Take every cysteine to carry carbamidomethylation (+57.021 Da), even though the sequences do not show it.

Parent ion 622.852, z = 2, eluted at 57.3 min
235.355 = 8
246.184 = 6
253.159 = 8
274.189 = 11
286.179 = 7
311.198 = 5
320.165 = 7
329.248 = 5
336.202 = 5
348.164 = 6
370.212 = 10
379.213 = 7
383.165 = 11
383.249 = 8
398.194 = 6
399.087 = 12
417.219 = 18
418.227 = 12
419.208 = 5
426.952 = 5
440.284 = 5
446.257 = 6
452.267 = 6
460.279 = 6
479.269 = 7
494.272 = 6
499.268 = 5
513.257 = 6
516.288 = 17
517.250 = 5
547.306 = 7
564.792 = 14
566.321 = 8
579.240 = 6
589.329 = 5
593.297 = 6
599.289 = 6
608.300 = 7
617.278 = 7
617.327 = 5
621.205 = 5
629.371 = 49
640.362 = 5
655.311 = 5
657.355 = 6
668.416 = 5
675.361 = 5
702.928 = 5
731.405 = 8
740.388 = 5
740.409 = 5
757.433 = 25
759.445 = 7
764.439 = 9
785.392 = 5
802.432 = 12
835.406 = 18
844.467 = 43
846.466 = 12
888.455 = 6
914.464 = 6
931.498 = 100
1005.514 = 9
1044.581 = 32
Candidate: SLISSQIVNQR
Conf.: 99%
Modified residues: none
Formula: C52H93N17O18
Intensity explained: 45%
Bonds covered: 7 of 10
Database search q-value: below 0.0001
Source protein: Uncharacterized protein C12G12.16c (SPAC12G12.16c, Q09708)
Protein positions: 97-107
Measured neutral mass: 1243.689 Da
Residues the ladder does not order: S1-L2, N9-R11
Peak annotations:
y3	417.219
y4	516.288
y5	629.371
y6	757.433
y6 2+	379.213
y7	844.467
y8	931.498
y9	1044.581
y4-NH3	499.268
y6-NH3	740.409
y8-NH3	914.464

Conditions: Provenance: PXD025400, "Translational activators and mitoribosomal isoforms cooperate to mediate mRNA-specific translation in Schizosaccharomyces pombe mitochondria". Sample from Schizosaccharomyces pombe 927. The sample: material: mitochondria; extract: anti-cMyc immunoprecipitate. Proteins were cut into peptides with trypsin. MS used: timsTOF Pro.